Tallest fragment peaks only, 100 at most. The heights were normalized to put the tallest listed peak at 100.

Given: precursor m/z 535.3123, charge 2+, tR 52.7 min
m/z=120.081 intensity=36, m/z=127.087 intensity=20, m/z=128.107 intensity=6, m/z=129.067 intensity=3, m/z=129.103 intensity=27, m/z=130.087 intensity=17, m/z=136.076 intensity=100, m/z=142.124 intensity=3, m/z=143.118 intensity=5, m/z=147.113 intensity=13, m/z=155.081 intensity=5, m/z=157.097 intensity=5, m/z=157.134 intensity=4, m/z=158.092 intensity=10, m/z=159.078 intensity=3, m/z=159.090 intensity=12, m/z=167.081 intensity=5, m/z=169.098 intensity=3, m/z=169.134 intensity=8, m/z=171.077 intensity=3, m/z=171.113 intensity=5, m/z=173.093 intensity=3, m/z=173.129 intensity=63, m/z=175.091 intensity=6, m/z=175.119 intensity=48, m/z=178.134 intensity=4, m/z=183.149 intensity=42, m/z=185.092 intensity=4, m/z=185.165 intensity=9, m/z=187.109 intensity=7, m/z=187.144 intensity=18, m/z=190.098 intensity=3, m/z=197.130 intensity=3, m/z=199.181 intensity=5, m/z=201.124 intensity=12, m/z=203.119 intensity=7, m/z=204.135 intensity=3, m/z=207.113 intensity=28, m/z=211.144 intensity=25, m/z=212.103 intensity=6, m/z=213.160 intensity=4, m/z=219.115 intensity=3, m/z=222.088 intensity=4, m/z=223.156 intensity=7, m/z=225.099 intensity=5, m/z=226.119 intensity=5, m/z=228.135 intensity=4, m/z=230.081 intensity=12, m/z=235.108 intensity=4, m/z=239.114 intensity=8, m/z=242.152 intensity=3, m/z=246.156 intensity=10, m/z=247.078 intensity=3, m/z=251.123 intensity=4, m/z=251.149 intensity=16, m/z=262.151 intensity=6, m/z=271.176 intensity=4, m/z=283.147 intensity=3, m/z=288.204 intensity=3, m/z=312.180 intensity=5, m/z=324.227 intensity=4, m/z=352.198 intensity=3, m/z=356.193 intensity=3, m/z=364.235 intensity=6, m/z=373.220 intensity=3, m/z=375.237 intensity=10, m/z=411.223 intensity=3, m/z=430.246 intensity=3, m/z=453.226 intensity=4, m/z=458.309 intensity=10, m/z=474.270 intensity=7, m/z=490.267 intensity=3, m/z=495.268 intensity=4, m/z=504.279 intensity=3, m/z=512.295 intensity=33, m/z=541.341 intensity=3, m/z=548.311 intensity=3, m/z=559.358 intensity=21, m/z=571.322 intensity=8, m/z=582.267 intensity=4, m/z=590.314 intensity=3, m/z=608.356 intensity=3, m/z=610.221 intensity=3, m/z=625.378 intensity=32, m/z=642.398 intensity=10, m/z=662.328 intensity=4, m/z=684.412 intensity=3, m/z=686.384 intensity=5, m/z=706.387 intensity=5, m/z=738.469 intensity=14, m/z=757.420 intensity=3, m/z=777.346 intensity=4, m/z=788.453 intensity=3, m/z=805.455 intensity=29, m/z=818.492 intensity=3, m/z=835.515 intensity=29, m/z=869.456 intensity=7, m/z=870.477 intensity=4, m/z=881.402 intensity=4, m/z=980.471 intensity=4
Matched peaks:
- 175.119: y1 +R
- 262.151: y2 +S
- 375.237: y3 +L
- 512.295: y4 +H
- 625.378: y5 +L
- 738.469: y6 +L
- 835.515: y7 +P
- 235.108: b2 +AY
- 158.092: y1-17
- 495.268: y4-17
- 608.356: y5-17
- 818.492: y7-17
- 207.113: a2
- 324.227: int PLL
- 364.235: int LLH
- 136.076: imm(Y)
ID: AYPLLHLSR
Estimated probability: 99%
Calculated monoisotopic mass: 1068.6080 Da
Precursor mass error: +1.9 ppm
Explained intensity: 33%
Cleavages seen: 7 of 8
Protein: Acetyltransferase (PMI2228, B4F213)
Location: 135-143
Measured neutral mass: 1068.610 Da

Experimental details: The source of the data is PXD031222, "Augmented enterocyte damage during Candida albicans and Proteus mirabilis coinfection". Species listed for the study: Candida albicans and Proteus mirabilis HI4320. Sample conditions: strain: HI4320; medium: KBM cell culture medium; treatment: none (unconditioned medium); time: 5 h. Proteins were digested with trypsin. MS used: Q Exactive HF.